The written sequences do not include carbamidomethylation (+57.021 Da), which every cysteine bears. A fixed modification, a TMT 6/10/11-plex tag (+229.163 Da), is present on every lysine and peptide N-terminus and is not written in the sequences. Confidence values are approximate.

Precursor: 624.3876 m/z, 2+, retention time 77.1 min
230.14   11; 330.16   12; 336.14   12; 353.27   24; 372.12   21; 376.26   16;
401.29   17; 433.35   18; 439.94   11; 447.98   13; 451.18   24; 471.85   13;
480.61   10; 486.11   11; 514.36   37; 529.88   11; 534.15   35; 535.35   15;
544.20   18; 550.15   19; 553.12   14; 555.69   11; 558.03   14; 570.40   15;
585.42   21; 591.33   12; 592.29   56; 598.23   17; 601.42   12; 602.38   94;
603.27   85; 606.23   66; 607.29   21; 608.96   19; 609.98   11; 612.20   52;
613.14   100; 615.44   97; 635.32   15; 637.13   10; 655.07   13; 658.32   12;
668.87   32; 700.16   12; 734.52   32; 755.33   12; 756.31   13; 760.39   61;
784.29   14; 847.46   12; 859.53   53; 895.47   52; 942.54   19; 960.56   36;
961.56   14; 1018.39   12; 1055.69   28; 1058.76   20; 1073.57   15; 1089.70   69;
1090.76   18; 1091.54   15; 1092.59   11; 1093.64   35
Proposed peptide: GNIVFVTLR
Posterior probability: 99%
Chemical formula: C55[13C]4H99N14[15N]O14
Monoisotopic mass: 1246.7600 Da
Precursor error: +0.5 ppm
Explained intensity: 31%
From protein: WD repeat-containing protein 3 (WDR3, Q9UNX4)
Position in protein: 24-32
Taxon: Homo sapiens
Observed mass: 1246.761 Da
Stretches of unproven order: G1-N2
Identified fragments:
y5: 635.32
y6: 734.52
y7: 847.46
b2: 401.29
b3: 514.36
b4: 613.14
b5: 760.39
b6: 859.53
b7: 960.56
b8: 1073.57
b7-H2O: 942.54
b8-H2O: 1055.69
prec-H2O++: 615.44

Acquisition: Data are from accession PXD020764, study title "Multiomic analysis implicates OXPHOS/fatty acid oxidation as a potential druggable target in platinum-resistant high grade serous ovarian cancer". Sampled organism(s): Homo sapiens. Sample conditions: material: cells; health: high grade serous ovarian cancer; extract: acetyl-lysine peptide enrichment (acetylome); multiplexed conditions: cell line pairs (platinum-sensitive and resistant), carboplatin 8 h, 24 h or vehicle, plus bridge channel. Digestion of the proteins employed trypsin. MS/MS on Orbitrap Fusion, fragmentation by CID. Fragment tolerance: 0.5 m/z.